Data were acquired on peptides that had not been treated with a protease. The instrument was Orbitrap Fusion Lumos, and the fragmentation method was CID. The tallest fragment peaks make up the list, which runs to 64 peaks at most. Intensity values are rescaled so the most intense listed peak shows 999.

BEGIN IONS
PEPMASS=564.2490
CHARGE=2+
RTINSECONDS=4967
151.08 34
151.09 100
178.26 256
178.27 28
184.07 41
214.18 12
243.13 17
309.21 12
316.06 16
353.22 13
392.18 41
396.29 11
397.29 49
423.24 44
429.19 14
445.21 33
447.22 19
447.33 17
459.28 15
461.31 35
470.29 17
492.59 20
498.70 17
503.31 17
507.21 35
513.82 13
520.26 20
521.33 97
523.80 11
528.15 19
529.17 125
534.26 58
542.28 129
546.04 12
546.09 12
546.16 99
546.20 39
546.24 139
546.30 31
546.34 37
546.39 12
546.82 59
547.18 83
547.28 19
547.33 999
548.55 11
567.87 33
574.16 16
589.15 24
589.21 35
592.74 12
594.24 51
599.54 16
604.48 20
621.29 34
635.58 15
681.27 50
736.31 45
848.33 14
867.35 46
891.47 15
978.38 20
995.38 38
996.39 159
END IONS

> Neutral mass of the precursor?
Result 1126.483 Da; calc: (m/z − 1.00728) × 2.

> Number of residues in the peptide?
The peptide is 9 residues long.

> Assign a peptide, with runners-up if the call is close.
DYIDSSWEL, near certain, 99%

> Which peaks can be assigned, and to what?
243.13 is y(2)-H2O+ | 392.18 is b(3)+ | 447.22 is y(3)+ | 507.21 is b(4)+ | 534.26 is y(4)+ | 594.24 is b(5)+ | 621.29 is y(5)+ | 681.27 is b(6)+ | 736.31 is y(6)+ | 867.35 is b(7)+ | 978.38 is b(8)-H2O+ | 996.39 is b(8)+

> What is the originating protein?
Fermitin family homolog 3 (FERMT3, Q86UX7), residues 10 to 18.